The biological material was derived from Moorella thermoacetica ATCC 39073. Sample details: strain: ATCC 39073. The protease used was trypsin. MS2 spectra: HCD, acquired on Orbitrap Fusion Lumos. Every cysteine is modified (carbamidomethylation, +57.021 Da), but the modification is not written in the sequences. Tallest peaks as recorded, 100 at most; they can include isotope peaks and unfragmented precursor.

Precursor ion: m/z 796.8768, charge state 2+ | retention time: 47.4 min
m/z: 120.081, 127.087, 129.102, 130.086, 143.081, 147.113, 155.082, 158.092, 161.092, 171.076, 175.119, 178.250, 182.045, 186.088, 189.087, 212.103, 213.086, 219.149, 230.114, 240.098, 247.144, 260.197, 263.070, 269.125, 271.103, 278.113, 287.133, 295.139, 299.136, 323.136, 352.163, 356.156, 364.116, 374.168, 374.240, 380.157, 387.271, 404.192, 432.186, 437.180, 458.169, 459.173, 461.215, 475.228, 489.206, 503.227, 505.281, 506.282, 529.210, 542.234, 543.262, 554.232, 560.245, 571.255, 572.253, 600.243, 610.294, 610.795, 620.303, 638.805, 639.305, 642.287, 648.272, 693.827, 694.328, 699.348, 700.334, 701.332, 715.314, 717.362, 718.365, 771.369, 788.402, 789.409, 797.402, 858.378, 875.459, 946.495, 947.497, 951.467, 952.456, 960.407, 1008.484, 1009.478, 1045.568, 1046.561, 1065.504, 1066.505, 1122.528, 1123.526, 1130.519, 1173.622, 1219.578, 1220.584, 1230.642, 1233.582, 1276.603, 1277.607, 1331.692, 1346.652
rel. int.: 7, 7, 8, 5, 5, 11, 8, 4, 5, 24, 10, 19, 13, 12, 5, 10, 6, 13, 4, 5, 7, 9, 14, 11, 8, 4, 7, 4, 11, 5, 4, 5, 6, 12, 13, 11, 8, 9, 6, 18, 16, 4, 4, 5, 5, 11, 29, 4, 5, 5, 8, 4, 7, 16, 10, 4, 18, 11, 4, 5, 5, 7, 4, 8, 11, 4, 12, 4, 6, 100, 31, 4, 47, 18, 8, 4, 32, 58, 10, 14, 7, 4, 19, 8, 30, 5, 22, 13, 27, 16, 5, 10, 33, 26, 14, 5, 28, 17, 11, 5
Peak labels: 147.11: y1, 260.20: y2, 374.24: y3, 505.28: y4, 620.30: y5, 717.36: y6, 788.40: y7, 951.47: y8, 1008.48: y9, 1065.50: y10, 1122.53: y11, 1219.58: y12, 610.29: y12^2, 1276.60: y13, 638.81: y13^2, 189.09: b2, 374.17: b4, 642.29: b8, 129.10: y1-H2O, 130.09: y1-NH3, 699.35: y6-H2O, 700.33: y6-NH3, 771.37: y7-NH3, 693.83: y14-H2O^2, 694.33: y14-NH3^2, 171.08: b2-H2O, 299.14: b3-H2O, 356.16: b4-H2O, 858.38: b10-H2O, 161.09: a2, 127.09: internal-GP-CO, 155.08: internal-GP, 158.09: internal-QG-CO, 186.09: internal-QG, 212.10: internal-GPG, 213.09: internal-PD, 230.11: internal-TQ, 269.13: internal-GPGG, 278.11: internal-GGY, 432.19: internal-PGGGY, 458.17: internal-PDMN, 503.23: internal-PGGGYA, 571.26: internal-PDMNL, 459.17: internal-PDMN+i, 506.28: y4+i, 572.25: internal-PDMNL+i, 610.80: y12^2+i, 639.31: y13^2+i, 701.33: y6-NH3+i, 718.37: y6+i, 789.41: y7+i, 1009.48: y9+i, 1066.51: y10+i, 1123.53: y11+i, 1220.58: y12+i, 1277.61: y13+i
Matches:
#1 STQGPGGGYAPDMNLK (confident)
Modifications: none | Elemental formula: C67H105N19O24S | Theoretical neutral mass: 1591.7301 Da | Precursor mass error: +5.6 ppm | Explained intensity: 65% | Backbone bonds with an ion: 14 of 15 | Cleavage: one end was not made by the enzyme | Residues whose order the peaks leave open: S1-T2